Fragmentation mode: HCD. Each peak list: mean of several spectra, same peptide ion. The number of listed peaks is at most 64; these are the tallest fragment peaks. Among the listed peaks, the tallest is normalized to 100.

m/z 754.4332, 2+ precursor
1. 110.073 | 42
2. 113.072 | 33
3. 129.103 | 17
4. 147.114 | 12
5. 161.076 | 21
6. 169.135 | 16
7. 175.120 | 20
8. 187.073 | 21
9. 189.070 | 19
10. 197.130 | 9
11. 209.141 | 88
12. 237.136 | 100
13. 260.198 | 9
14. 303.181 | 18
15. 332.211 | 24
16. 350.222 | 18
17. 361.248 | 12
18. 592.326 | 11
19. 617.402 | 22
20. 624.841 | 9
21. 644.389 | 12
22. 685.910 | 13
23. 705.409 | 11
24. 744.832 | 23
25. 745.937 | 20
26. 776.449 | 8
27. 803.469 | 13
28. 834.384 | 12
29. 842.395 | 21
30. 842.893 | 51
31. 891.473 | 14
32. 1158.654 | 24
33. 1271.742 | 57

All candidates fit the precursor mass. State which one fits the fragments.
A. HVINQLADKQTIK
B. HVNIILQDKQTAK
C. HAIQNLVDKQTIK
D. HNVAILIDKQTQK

Answer: A, HVINQLADKQTIK. Matches among the b and y ions: 15 for A, 4 for B, 8 for C and 2 for D.

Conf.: near certain
Ions assigned: 147.114 y1, 260.198 y2, 361.248 y3, 617.402 y5, 803.469 y7, 1158.654 y10, 1271.742 y11, 685.910 y12++, 237.136 b2, 350.222 b3, 592.326 b5, 705.409 b6, 776.449 b7, 891.473 b8, 624.841 b11++, 129.103 y1-H2O, 332.211 b3-H2O, 209.141 a2, 187.073 internal-AD, 110.073 imm. H